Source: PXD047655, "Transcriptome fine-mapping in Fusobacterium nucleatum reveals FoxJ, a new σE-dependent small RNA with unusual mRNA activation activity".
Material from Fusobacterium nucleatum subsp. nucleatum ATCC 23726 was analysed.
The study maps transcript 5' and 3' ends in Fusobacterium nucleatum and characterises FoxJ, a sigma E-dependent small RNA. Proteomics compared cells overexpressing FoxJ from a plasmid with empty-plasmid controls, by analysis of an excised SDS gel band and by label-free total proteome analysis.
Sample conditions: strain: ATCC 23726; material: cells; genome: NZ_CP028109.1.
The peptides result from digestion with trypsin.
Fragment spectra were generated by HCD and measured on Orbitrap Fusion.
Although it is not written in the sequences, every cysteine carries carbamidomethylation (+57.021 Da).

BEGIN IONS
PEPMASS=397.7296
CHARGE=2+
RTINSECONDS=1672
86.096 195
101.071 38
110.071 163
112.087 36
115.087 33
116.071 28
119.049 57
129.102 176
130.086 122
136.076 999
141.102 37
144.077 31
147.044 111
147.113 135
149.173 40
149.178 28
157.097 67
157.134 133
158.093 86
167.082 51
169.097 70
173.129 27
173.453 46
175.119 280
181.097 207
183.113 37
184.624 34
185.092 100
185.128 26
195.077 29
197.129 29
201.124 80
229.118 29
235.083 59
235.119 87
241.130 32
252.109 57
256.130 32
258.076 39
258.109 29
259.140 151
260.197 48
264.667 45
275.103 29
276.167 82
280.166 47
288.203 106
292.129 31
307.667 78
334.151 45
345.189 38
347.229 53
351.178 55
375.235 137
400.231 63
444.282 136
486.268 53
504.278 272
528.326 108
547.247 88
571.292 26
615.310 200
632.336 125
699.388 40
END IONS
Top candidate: VNHPSLK
Confidence: 90%
Modifications: none | Formula: C35H59N11O10 | Monoisotopic mass: 793.4446 Da | Precursor error: +0.0 ppm | Intensity explained: 19% | Cleavages seen: 4 of 6 | Source protein: Cys/Met metabolism PLP-dependent enzyme (HMPREF0397_2021, D5RFN6) | Protein positions: 283-289 | Order not shown by the fragments: V1-H3
Peak assignments: 86.096 (L/I immonium) | 110.071 (H immonium) | 129.102 (y1-H2O+) | 130.086 (y1-NH3+) | 147.113 (y1+) | 260.197 (y2+) | 334.151 (b3-NH3+) | 347.229 (y3+) | 351.178 (b3+) | 444.282 (y4+)